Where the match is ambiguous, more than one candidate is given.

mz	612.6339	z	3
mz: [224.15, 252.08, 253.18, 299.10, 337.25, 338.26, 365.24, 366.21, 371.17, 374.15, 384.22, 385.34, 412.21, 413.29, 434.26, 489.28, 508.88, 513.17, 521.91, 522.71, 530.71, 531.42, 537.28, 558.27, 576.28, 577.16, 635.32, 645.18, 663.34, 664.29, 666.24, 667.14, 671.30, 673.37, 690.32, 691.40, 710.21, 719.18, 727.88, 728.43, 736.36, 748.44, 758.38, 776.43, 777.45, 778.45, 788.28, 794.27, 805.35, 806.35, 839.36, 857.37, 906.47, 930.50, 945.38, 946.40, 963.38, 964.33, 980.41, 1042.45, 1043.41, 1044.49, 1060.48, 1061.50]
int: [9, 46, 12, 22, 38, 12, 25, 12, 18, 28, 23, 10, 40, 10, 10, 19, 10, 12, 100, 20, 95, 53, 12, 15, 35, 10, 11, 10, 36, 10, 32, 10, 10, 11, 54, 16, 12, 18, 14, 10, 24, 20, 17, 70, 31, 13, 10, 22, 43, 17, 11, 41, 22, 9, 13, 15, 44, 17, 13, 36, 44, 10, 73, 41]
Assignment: GPPLPSGGLPGTDNSDQAR - 0.99
Mods: none | Formula: C76H122N24O29 | Theoretical neutral mass: 1834.8810 Da | Precursor error: -0.6 ppm | Matched intensity: 53% | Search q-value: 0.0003 | Peptide ends: one end was not made by the enzyme
Interpreted peaks:
y3+	374.15
y4+	489.28
y5+	576.28
y6+	690.32
y7+	805.35
y8+	906.47
y9+	963.38
y10+	1060.48
y10++	530.71
y15++	736.36
b3+	252.08
b4+	365.24
b8+	663.34
b9+	776.43
b11+	930.50
y5-H2O+	558.27
y7-NH3+	788.28
y9-NH3+	946.40
b9-H2O+	758.38
a3+	224.15
a5+	434.26
a8+ or y13-H2O++	635.32
y5+ M+1	577.16
b8+ M+1	664.29
y6+ M+1	691.40
b9+ M+1	777.45
y7+ M+1	806.35
y9+ M+1	964.33
y10+ M+1	1061.50

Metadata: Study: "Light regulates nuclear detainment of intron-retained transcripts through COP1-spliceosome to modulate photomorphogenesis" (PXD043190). Organism of origin: Arabidopsis thaliana. Sample details: genotype: DCS5 overexpression (YFP tag); treatment: immunoprecipitation bait DCS5 (YFP tag). The digestion used trypsin. Instrument = Orbitrap Fusion; fragmentation = HCD. Low-resolution MS/MS; allow 0.5 m/z on fragment masses.